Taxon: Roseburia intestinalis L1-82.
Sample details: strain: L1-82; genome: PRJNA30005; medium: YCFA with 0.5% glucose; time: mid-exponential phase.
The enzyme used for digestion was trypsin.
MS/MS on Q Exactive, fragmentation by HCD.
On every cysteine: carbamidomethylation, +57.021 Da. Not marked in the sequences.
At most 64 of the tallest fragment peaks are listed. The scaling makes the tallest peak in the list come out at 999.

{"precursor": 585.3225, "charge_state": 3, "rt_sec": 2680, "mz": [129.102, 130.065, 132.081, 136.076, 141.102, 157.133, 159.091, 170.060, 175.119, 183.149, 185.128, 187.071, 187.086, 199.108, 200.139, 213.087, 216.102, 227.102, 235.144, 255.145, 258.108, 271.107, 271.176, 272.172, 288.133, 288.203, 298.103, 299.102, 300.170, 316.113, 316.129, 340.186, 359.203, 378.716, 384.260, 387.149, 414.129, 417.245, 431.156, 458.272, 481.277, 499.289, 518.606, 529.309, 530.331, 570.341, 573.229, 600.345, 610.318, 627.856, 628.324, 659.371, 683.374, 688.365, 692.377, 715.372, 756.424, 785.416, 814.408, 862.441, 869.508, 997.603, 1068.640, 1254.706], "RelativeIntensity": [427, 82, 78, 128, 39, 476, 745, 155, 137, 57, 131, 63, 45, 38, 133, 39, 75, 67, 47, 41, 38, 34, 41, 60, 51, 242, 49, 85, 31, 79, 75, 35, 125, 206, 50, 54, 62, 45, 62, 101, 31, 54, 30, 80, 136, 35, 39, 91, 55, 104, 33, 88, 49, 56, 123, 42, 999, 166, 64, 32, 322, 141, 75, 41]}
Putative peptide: ALWEDAAKLPEIEIR
Conf.: high, 99%
PTMs: none | Formula: C80H128N20O24 | Theoretical neutral mass: 1752.9410 Da | Share of listed intensity explained: 69% | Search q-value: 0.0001 | From protein: Type III pantothenate kinase (coaX, C7G5P8) | Neutral mass: 1752.946 Da | Residues whose order the peaks leave open: A1-L2
Explained peaks: 157.133 a2 | 159.091 Imm-W | 175.119 y1 | 185.128 b2 | 187.071 DA internal | 199.108 PE-28 internal | 200.139 AK internal | 227.102 PE internal | 258.108 DAA internal | 271.176 y2-17 | 288.133 WE-28 internal | 288.203 y2 | 298.103 EDA-18 internal | 300.170 LW internal | 316.113 EDA internal | 316.129 WE internal | 340.186 LPE internal | 378.716 y6^2 | 384.260 AAKL internal | 387.149 EDAA internal | 417.245 y3 | 431.156 WED internal | 530.331 y4 | 570.341 y10^2 | 627.856 y11^2 | 659.371 y5 | 683.374 y12-18^2 | 692.377 y12^2 | 756.424 y6 | 785.416 y13^2 | 869.508 y7 | 997.603 y8 | 1068.640 y9 | 1254.706 y11